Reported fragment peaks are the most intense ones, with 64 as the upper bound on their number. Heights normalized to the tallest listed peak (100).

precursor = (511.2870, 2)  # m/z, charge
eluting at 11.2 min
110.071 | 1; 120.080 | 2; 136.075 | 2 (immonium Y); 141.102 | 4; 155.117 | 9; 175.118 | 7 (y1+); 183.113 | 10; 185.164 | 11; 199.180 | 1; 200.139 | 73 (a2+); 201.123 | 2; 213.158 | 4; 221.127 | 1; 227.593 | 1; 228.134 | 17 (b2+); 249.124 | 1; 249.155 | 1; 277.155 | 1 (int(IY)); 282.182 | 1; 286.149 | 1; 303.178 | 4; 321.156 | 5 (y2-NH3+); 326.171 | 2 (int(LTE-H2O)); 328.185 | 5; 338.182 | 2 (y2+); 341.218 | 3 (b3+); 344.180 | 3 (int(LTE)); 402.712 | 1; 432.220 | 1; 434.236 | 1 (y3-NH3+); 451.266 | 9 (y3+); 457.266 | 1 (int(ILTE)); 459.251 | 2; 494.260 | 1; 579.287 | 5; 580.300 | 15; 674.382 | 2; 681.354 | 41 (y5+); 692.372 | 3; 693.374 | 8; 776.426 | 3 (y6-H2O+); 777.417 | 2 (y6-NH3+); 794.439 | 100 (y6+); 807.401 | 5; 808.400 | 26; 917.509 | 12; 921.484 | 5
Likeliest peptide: NILTEIYR - confident, 99%
Modifications: none
Elemental formula: C46H76N12O14
Precursor error: -0.9 ppm
Share of listed intensity explained: 65%
Bond coverage: 5 of 7
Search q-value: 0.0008
Precursor neutral mass: 1020.559 Da

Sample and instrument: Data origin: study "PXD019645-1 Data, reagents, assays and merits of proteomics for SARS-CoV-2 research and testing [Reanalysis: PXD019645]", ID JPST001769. For digestion, trypsin was used. The instrument used was Orbitrap Fusion Lumos.